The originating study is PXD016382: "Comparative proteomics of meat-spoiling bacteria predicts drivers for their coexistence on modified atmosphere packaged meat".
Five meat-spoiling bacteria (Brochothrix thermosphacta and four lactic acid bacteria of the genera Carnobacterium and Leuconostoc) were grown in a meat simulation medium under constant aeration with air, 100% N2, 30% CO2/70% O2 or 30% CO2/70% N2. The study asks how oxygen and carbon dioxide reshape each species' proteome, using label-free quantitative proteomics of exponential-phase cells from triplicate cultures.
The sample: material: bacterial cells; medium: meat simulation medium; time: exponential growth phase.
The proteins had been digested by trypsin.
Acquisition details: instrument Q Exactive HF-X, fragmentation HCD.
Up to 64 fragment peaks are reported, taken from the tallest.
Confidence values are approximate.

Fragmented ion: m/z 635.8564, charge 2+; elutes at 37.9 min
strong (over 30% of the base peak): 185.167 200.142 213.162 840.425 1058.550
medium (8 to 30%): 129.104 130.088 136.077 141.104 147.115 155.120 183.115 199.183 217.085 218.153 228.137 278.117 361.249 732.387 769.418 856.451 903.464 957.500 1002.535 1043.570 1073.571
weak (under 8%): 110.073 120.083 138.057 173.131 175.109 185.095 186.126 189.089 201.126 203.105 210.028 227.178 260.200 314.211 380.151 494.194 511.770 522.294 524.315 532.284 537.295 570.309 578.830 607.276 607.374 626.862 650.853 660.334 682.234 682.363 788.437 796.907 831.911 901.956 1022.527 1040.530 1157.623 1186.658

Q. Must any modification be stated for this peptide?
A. None to report.

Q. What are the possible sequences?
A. IVTTSSSAYTLK [very high]

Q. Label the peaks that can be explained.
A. 185.167 -> a2; 1058.550 -> y10; 213.162 -> b2; 856.451 -> y8; 129.104 -> y1-18; 147.115 -> y1; 957.500 -> y9; 136.077 -> immonium Y; 130.088 -> y1-17; 769.418 -> y7; 361.249 -> y3; 570.309 -> y11-18(2+); 1157.623 -> y11; 524.315 -> y4; 314.211 -> b3; 1040.530 -> y10-18; 260.200 -> y2

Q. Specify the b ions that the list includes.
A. b2 and b3.